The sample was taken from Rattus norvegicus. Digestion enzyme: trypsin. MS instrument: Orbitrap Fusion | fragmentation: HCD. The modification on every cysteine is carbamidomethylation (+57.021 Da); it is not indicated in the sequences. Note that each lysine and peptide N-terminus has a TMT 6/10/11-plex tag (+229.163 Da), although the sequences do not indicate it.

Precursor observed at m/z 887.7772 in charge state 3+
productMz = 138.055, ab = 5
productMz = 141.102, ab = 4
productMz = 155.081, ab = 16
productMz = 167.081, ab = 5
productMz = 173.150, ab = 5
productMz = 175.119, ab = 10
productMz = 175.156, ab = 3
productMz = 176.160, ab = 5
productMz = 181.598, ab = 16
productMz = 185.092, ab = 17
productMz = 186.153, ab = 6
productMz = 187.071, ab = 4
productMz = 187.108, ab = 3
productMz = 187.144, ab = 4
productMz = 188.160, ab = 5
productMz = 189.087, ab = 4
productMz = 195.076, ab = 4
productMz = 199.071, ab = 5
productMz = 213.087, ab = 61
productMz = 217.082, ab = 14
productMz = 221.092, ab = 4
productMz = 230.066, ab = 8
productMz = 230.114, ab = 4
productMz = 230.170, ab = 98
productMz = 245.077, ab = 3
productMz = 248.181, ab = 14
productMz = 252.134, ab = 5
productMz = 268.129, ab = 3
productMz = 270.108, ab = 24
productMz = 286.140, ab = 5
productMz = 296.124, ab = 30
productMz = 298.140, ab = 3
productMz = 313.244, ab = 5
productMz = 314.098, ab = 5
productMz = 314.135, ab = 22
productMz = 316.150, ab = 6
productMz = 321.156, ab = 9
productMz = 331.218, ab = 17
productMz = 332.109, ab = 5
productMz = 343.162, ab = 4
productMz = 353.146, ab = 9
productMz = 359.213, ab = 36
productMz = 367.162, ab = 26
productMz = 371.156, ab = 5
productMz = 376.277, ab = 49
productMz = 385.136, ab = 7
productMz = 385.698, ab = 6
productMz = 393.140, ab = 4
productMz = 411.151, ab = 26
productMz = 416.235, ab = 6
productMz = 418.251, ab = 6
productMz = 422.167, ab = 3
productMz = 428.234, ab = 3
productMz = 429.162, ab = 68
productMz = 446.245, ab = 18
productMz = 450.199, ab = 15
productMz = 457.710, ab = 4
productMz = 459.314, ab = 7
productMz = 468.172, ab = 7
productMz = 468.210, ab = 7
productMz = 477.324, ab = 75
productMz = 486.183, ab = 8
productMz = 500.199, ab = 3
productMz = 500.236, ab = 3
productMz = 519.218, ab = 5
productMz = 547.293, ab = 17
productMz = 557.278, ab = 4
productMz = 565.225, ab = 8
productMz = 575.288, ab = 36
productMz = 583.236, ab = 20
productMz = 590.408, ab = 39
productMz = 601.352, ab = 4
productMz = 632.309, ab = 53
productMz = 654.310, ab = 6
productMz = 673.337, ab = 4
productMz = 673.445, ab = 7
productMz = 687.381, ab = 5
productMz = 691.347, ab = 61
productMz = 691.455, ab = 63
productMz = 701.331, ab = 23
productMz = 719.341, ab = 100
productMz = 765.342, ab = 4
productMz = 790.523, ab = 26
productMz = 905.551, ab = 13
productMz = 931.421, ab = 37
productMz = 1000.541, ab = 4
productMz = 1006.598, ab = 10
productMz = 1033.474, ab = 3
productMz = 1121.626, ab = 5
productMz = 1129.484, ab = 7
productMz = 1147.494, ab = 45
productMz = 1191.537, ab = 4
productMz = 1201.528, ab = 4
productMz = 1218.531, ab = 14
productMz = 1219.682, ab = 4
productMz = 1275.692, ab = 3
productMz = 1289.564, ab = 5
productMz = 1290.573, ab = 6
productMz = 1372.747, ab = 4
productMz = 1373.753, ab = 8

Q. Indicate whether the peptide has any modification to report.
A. No modifications to list.

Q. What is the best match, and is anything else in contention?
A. ESEGSPDTDAAPGPDTDVTLTK
Confidence in the match: secure, 99%

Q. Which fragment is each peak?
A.
155.081 internal PG
167.081 internal SP-H2O
185.092 internal SP
187.071 internal EG
189.087 internal SE-CO
199.071 internal SE-H2O
213.087 internal PD
217.082 internal SE
230.170 intact tag
252.134 internal PGP
270.108 internal GPD
296.124 internal PDT-H2O
298.140 internal TDV-H2O
314.098 internal DTD-H2O
314.135 internal PDT
316.150 internal TDV
331.218 a1
332.109 internal DTD
359.213 b1
367.162 internal PGPD
371.156 internal EGSP
376.277 y1
418.251 a2
428.234 b2-H2O
429.162 internal PDTD
446.245 b2
459.314 y2-H2O
468.210 internal PGPDT
477.324 y2
500.199 internal PDTDA
547.293 a3
557.278 b3-H2O
575.288 b3
583.236 internal PGPDTD
590.408 y3
632.309 b4
673.445 y4-H2O
691.347 a5
691.455 y4
701.331 b5-H2O
719.341 b5
790.523 y5
905.551 y6
931.421 b7
1006.598 y7
1121.626 y8
1129.484 b9-H2O
1147.494 b9
1218.531 b10
1275.692 y10
1289.564 b11
1290.573 b11 isotope
1372.747 y11

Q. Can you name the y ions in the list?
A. y1, y2, y3, y4, y5, y6, y7, y8, y10 and y11.

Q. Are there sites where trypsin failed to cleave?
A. Missed sites: 0.

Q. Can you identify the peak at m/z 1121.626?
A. You are looking at y8 at m/z 1121.626, which corresponds to the last 8 residues (DTDVTLTK), charge 1+.